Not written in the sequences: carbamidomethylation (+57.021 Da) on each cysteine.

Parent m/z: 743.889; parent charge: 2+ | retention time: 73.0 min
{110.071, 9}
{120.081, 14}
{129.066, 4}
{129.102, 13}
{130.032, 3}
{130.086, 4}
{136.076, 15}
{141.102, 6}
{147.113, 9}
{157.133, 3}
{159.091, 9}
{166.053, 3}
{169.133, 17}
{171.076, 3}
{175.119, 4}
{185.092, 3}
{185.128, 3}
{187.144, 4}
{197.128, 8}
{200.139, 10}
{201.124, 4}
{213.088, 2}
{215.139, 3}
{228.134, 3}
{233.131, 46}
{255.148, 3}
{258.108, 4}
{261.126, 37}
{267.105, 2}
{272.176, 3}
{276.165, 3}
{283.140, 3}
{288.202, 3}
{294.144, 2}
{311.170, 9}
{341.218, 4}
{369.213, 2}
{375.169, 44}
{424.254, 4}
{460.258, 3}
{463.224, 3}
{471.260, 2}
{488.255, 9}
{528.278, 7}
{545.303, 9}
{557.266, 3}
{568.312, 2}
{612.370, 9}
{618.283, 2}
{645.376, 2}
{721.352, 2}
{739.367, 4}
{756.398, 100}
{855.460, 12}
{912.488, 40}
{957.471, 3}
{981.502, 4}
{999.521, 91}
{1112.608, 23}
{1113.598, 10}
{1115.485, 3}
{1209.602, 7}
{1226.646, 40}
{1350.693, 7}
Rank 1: M(+15.99)INISGVPNPTATR
Estimated probability: 0.99
PTMs: oxidation on M1; Formula: C62H107N19O21S; Share of listed intensity explained: 72%; Bond coverage: 9 of 13; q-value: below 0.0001; Protein: Galectin (MEDL_52989, A0A8S3UEL1); Measured neutral mass: 1485.763 Da; Residues whose order the peaks leave open: M1-I2, P8-N9, P10-A12
Fragment assignments: y7 at 756.40, y10 at 999.52, a2 at 233.13, b3 at 375.17, y12 at 1226.65, y9 at 912.49, b2 at 261.13, y11 at 1112.61, y8 at 855.46, internal IN-CO at 200.14, b3-CH4SO at 311.17, y5 at 545.30, b4 at 488.26, b2-CH4SO at 197.13, y5-NH3 at 528.28, internal IS at 201.12, y7-NH3 at 739.37, b4-CH4SO at 424.25, y1 at 175.12, y10-H2O at 981.50, internal INI at 341.22, internal IN at 228.13, a4 at 460.26, y2 at 276.17, b6-CH4SO at 568.31

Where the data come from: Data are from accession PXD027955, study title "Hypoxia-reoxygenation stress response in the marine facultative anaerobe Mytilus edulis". Source organism: Mytilus edulis. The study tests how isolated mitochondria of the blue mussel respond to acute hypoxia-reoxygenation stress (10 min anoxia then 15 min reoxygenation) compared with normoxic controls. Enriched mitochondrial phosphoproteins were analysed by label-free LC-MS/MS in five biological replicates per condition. The sample: material: digestive gland mitochondria; extract: phosphoprotein enrichment; treatment: normoxic control. Proteins were digested with trypsin. The spectra were recorded on Q Exactive.